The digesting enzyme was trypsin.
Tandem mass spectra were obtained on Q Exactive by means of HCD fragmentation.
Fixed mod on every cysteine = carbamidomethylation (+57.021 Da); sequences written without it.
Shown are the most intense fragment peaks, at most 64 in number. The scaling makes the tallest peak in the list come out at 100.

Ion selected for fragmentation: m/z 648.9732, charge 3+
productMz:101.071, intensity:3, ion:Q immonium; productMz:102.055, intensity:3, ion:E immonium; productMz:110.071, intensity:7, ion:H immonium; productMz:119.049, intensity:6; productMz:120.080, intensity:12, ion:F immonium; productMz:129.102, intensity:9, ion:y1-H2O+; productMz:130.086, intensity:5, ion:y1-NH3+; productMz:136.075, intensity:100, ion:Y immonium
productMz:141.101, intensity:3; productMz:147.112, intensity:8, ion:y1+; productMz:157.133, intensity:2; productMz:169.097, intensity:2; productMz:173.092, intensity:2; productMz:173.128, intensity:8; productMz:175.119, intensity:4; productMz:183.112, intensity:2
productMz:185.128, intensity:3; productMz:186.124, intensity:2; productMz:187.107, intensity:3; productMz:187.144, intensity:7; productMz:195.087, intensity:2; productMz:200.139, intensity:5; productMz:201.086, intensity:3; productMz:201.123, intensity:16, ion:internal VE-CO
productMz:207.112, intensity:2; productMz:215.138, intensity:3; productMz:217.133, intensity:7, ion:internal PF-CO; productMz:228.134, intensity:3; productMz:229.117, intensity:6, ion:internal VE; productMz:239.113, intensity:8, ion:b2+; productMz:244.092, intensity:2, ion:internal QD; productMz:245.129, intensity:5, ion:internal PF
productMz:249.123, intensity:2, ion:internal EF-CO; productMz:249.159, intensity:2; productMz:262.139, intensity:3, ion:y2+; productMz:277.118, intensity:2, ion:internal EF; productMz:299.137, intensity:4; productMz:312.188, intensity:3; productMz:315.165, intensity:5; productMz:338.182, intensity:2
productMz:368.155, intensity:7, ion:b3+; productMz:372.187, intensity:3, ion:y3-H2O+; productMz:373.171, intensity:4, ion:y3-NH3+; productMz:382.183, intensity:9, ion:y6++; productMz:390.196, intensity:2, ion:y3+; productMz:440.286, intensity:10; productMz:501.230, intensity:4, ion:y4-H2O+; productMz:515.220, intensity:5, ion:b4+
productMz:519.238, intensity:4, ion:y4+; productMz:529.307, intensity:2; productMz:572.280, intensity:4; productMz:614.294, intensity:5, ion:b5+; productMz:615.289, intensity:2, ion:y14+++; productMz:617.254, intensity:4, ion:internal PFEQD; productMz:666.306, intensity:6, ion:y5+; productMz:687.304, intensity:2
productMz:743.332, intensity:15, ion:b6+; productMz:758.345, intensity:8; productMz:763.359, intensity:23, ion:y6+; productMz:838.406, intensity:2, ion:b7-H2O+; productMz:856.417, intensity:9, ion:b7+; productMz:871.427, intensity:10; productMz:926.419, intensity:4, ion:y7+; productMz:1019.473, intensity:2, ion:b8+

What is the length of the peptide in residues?
The peptide has 15 residues.

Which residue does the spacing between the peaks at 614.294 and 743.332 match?
The spacing comes out at 129.038. That corresponds to glutamate (E), residue mass 129.043.

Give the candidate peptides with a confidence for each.
THEFVEIYYPFEQDK
Reliability: very strong